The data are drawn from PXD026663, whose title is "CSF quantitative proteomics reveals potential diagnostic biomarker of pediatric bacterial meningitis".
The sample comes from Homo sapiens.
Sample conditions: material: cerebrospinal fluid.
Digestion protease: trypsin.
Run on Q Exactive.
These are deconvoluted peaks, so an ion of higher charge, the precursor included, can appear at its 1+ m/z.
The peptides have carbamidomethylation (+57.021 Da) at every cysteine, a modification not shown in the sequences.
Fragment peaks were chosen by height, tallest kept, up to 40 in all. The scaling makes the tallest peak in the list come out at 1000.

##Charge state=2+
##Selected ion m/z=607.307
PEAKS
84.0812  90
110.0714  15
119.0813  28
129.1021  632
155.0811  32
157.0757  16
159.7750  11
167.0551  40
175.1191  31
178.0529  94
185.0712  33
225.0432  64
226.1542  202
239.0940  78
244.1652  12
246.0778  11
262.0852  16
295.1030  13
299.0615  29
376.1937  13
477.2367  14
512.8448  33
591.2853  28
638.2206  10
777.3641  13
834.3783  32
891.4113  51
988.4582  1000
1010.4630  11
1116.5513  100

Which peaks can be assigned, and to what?
84.08 is immonium K-NH3, 155.08 is internal PG, 175.12 is y1, 226.15 is b2, 376.19 is y4, 477.24 is y5, 591.29 is y6, 777.36 is y7, 834.38 is y8, 891.41 is y9, 988.46 is y10, 1116.55 is y11

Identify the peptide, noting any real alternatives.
{"PKPGGWNTGGSR": "99%"}

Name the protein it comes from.
Major prion protein (PRNP, P04156), residues 26 to 37.

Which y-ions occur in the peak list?
y1, y4, y5, y6, y7, y8, y9, y10 and y11.

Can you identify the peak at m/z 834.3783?
Identity of m/z 834.3783: y8 - the last 8 residues (GWNTGGSR), charge 1+.

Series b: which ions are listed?
b2.